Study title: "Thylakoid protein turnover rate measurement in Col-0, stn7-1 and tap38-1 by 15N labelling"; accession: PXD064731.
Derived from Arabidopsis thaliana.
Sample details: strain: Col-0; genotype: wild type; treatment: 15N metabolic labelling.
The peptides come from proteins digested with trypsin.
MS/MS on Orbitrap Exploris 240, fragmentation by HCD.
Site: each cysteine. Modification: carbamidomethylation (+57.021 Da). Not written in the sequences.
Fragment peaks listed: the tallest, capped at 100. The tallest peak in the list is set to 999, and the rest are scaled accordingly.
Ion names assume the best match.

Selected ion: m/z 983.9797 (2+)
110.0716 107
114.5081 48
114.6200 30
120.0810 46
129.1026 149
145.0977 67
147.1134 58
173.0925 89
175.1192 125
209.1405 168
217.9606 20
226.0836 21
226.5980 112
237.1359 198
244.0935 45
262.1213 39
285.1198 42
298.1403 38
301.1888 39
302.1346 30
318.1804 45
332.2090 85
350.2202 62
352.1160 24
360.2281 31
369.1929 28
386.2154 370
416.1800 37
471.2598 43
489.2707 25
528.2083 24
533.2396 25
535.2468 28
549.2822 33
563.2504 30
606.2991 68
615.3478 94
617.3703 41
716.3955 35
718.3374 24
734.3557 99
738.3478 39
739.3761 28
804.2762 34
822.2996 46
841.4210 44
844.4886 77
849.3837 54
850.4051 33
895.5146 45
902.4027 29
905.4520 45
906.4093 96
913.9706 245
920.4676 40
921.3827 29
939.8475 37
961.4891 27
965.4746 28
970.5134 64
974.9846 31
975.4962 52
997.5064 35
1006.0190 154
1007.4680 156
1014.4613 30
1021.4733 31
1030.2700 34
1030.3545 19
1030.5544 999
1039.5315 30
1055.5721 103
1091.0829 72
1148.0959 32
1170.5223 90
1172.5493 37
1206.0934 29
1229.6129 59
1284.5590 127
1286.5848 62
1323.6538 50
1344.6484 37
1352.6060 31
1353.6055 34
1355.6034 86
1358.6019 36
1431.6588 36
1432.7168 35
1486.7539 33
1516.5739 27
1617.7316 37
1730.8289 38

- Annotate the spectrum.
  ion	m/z
y1	147.11
y3	318.18
y6	615.35
y7	716.40
y12	1229.61
y13	1344.65
y14	1431.66
y15	1617.73
y16	1730.83
b2	237.14
b3	350.22
b6	738.35
b9	1021.47
b12	1352.61
y1-H2O	129.10
y12-H2O^2	606.30
b3-H2O	332.21
b17-NH3^2	902.40
a2	209.14
precursor-H2O^2	974.98
imm H	110.07
b12 13C	1353.61

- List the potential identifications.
  1. HVLWSN[Deamidated]GPETETPTVGNK | high

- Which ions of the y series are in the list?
  y1, y3, y6, y7, y12, y13, y14, y15 and y16.

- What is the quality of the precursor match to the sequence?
  We calculate m/z 983.9789, so the error is +0.8 ppm.

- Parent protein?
  Allene oxide synthase, chloroplastic (CYP74A, Q96242), residues 452 to 469; the same sequence is also encoded elsewhere (other genes: 3).